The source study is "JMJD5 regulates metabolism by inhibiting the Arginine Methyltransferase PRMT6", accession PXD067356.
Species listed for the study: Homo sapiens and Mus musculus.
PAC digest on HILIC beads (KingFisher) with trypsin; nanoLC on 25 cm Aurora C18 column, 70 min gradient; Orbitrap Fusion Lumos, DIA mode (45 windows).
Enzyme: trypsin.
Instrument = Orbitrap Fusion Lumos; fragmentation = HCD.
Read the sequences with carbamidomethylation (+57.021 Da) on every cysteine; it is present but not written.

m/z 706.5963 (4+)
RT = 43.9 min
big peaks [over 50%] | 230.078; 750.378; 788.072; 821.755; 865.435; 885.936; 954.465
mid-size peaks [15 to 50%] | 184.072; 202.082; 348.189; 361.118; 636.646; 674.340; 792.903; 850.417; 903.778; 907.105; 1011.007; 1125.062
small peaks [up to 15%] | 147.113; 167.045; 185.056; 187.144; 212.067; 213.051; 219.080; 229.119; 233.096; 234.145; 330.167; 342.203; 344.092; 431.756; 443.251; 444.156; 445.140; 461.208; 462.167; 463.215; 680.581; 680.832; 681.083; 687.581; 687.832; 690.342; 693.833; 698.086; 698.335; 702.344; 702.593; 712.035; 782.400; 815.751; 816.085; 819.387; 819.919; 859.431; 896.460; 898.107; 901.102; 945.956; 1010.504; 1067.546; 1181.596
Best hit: NDMTIDILHADGERPNVLENLDNSK
How sure: 99%
Calculated monoisotopic mass: 2822.3505 Da
Precursor mass error: +2.0 ppm
Bonds covered: 17 of 24
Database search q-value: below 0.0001
From protein: Little elongation complex subunit 2 (ICE2, Q659A1)
Protein's organism: Homo sapiens
Observed mass: 2822.356 Da
Annotation: 821.755 is y22+++ | 954.465 is y17++ | 865.435 is y23+++ | 788.072 is y21+++ | 230.078 is b2+ | 885.936 is y16++ | 750.378 is y20+++ | 1011.007 is y18++ | 636.646 is y17+++ | 202.082 is a2+ | 1125.062 is y20++ | 361.118 is b3+ | 850.417 is y15++ | 792.903 is y14++ | 903.778 is y24+++ | 348.189 is y3+ | 674.340 is y18+++ | 330.167 is int. TID | 712.035 is y19+++ | 1067.546 is y19++ | 945.956 is y17-NH3++ | 212.067 is b2-H2O+ | 443.251 is int. TIDI | 461.208 is int. DMTI | 702.593 is parent-NH3++++ iso1 | 234.145 is y2+ | 462.167 is b4+ | 344.092 is b3-NH3+ | 690.342 is y6+ | 702.344 is parent-NH3++++ | 445.140 is b4-NH3+ | 1181.596 is y21++ | 463.215 is y4+ | 342.203 is int. IDI | 444.156 is b4-H2O+ | 233.096 is int. MT | 213.051 is b2-NH3+ | 147.113 is y1+ | 819.387 is y7+ | 229.119 is int. ID